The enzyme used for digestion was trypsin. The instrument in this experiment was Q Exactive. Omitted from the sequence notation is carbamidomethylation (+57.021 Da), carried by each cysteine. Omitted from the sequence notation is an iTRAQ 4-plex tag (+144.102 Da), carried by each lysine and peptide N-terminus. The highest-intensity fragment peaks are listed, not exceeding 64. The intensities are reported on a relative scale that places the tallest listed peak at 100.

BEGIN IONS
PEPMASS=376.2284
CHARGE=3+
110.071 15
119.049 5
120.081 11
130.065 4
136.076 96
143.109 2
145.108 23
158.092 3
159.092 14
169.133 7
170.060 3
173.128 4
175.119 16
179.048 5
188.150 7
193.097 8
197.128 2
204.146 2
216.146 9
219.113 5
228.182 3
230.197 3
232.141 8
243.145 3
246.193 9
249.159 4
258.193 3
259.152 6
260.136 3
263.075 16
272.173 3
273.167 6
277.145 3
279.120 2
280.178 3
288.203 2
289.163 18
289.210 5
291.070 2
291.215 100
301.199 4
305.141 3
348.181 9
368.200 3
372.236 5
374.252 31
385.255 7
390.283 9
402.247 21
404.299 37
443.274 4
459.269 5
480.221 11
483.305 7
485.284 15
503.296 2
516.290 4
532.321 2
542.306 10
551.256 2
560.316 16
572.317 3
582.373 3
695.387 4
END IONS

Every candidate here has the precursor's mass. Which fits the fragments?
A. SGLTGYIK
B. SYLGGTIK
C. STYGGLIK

A fits best.

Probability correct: 99%
Fragment matches: 136.076 -> imm(Y) | 145.108 -> intact tag | 204.146 -> a1 | 232.141 -> b1 | 280.178 -> y6+++ | 289.163 -> b2 | 291.215 -> y1 | 374.252 -> a3 | 402.247 -> b3 | 404.299 -> y2 | 485.284 -> b4-H2O | 503.296 -> b4 | 532.321 -> a5 | 542.306 -> b5-H2O | 560.316 -> b5